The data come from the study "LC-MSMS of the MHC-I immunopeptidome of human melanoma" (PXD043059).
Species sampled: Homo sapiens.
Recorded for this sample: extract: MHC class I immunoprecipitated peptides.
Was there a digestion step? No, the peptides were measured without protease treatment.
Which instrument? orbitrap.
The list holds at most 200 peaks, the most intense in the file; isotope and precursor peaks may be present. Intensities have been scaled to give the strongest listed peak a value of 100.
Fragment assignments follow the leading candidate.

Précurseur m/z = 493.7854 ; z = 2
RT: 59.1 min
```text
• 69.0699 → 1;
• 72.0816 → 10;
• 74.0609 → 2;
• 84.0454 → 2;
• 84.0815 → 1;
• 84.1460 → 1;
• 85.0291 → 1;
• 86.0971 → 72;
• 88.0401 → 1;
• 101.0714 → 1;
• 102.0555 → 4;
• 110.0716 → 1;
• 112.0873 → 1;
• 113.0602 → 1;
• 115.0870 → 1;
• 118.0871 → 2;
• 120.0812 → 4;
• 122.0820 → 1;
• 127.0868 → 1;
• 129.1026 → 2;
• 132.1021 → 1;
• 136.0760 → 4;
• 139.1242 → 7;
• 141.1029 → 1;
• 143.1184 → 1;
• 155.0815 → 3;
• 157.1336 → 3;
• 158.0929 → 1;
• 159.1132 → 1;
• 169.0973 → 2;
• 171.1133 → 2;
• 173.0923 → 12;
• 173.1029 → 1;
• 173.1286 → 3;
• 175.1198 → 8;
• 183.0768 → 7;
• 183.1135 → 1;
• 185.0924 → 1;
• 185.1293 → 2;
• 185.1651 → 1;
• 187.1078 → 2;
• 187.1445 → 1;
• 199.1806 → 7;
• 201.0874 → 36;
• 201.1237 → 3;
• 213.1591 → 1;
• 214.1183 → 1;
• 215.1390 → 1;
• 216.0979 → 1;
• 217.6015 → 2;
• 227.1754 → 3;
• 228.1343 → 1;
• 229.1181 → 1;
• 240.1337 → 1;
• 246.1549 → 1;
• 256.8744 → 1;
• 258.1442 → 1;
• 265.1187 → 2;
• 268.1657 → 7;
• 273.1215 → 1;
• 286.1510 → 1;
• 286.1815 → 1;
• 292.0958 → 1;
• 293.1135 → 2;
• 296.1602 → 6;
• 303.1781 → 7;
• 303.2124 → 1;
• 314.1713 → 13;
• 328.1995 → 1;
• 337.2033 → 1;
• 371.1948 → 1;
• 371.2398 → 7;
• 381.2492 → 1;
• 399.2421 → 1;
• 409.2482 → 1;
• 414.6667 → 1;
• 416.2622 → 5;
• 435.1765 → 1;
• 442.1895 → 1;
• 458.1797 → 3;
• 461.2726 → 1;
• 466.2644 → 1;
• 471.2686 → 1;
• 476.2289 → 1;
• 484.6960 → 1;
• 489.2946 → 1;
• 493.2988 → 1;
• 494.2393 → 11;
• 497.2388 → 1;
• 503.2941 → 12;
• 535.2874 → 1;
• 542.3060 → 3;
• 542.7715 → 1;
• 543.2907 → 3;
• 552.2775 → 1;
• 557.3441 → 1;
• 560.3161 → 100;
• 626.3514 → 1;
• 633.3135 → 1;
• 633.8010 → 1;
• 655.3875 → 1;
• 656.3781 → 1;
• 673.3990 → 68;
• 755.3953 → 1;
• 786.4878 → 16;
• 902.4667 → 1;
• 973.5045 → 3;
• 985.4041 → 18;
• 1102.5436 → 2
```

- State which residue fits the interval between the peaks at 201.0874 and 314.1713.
  The gap amounts to 113.0839; the matching residue is leucine or isoleucine (L/I) at residue mass 113.0841.

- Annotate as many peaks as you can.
  175.1198: y1 +R
246.1549: y2 +A
303.1781: y3 +G
416.2622: y4 +I
503.2941: y5 +S
560.3161: y6 +G
673.3990: y7 +L
337.2033: y7++
786.4878: y8 +I
201.0874: b2 +EA
314.1713: b3 +I
158.0929: y1-NH3
286.1510: y3-NH3
542.3060: y6-H2O
543.2907: y6-NH3
655.3875: y7-H2O
656.3781: y7-NH3
328.1995: y7-H2O++
183.0768: b2-H2O
296.1602: b3-H2O
409.2482: b4-H2O
466.2644: b5-H2O
102.0555: a1
173.0923: a2
143.1184: internal-LG-CO
157.1336: internal-AI-CO
171.1133: internal-LG
173.1286: internal-SI-CO
183.1135: internal-SI-H2O
185.1293: internal-AI
199.1806: internal-IL-CO
201.1237: internal-SI
227.1754: internal-IL
240.1337: internal-LGS-H2O
258.1442: internal-LGS
84.0454: imm. E-H2O
86.0971: imm. L/I
112.0873: imm. R-NH3

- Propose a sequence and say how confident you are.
  EAILGSIGAR
Assignment confidence: 99%
Probable co-eluting peptide: NVYEAFEHWKR [z=3] - b2 214.1183, y2 303.2124, y3 489.2946, y4 626.3514, y5 755.3953, y6 902.4667, y7 973.5045, y8 1102.5436